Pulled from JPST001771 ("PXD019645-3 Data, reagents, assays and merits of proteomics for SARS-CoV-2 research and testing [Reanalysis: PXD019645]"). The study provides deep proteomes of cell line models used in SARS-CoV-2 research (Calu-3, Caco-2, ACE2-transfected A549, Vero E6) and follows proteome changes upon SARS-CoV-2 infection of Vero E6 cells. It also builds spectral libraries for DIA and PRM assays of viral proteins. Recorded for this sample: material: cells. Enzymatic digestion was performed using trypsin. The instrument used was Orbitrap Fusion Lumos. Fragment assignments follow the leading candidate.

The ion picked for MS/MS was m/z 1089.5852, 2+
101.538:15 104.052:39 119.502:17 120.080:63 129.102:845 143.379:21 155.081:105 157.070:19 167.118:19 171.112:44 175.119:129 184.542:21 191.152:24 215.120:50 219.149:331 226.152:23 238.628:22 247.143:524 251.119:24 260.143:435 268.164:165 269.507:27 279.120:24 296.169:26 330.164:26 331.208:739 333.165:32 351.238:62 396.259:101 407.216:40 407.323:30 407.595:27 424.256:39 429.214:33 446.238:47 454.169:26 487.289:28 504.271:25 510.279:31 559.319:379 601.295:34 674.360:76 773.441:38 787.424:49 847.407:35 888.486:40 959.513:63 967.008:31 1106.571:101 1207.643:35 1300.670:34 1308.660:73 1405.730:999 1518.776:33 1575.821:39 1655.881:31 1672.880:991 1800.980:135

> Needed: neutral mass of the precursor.
The expression (m/z − 1.00728) × 2 evaluates to 2177.156 Da.

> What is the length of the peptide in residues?
Its length is 20 residues.

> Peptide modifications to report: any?
None.

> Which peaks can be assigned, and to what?
175.119  y1 +R
331.208  y3 +GV
446.238  y4 +D
559.319  y5 +I
674.360  y6 +D
787.424  y7 +L
888.486  y8 +T
959.513  y9 +A
1106.571  y10 +F
1207.643  y11 +T
1308.660  y12 +T
1405.730  y13 +P
1575.821  y15 +GL
1672.880  y16 +P
1800.980  y17 +K
247.143  b2 +VF
773.441  b7
429.214  y4-NH3
1655.881  y16-NH3
219.149  a2
155.081  internal PG
171.112  internal GL
260.143  internal MK
268.164  internal PGL
330.164  internal TLD
396.259  internal KPGL
104.052  immonium M
120.080  immonium F

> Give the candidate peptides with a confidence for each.
#1 VFMKPGLPTTFATLDIDGVR: 99%

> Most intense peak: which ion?
The ion y13 accounts for m/z 1405.730: the last 13 residues (PTTFATLDIDGVR), charge 1+.

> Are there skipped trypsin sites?
No missed cleavages.

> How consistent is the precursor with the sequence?
The calculated m/z is 1089.5850, so the error is +0.2 ppm.